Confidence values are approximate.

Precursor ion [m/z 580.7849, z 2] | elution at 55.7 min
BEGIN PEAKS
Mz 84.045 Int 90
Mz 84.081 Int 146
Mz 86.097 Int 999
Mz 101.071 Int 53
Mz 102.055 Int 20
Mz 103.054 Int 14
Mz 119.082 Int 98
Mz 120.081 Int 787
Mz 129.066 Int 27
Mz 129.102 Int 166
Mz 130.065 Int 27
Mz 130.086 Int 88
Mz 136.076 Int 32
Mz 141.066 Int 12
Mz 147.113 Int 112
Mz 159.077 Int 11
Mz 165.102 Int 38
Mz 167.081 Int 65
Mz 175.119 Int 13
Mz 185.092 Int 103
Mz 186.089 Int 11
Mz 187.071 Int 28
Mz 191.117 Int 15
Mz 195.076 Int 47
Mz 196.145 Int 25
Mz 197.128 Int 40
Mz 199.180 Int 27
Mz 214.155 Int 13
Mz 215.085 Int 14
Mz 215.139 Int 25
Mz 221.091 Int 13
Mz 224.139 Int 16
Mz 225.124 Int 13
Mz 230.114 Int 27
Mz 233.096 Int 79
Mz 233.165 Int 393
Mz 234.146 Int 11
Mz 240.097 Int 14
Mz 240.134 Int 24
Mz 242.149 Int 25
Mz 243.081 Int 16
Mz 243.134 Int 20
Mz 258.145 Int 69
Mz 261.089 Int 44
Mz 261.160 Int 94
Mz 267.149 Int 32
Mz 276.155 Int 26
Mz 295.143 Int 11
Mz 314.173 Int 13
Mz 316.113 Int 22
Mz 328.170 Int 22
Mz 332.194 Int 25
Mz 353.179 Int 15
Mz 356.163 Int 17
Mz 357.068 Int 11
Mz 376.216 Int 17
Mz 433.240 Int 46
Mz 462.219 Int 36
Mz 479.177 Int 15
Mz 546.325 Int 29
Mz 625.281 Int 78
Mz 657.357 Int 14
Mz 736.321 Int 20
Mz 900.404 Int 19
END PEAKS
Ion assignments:
* 147.113 = y1
* 276.155 = y2
* 462.219 = y4
* 625.281 = y5
* 900.404 = y7
* 261.160 = b2
* 129.102 = y1-H2O
* 130.086 = y1-NH3
* 258.145 = y2-H2O
* 736.321 = y6-NH3
* 233.165 = a2
* 159.077 = int. GE-CO
* 187.071 = int. GE
* 221.091 = int. YG
* 267.149 = int. FF-CO
* 295.143 = int. FF
* 316.113 = int. GEE
* 479.177 = int. YGEE
* 84.045 = imm. E-H2O
* 84.081 = imm. K-NH3
* 86.097 = imm. L/I
* 101.071 = imm. Q
* 102.055 = imm. E
* 120.081 = imm. F
* 136.076 = imm. Y
Suggested sequence: IFFQYGEEK [very high, 99%]
Modified residues: none
Bonds covered: 5 of 8
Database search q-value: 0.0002
Source protein: Ribosomal RNA small subunit methyltransferase H (rsmH, A0A0B6AEB4)
Position in protein: 150-158
Species: Priestia megaterium

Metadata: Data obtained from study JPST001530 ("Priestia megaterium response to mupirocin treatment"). The sample originates from Priestia megaterium NBRC 15308 = ATCC 14581. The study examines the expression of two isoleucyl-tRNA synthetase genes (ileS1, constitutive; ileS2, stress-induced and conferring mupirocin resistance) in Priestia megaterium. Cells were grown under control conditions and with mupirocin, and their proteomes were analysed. Conditions of this sample: strain: NBRC 15308 (ATCC 14581). Proteolysis: trypsin. Instrument of acquisition: Q Exactive.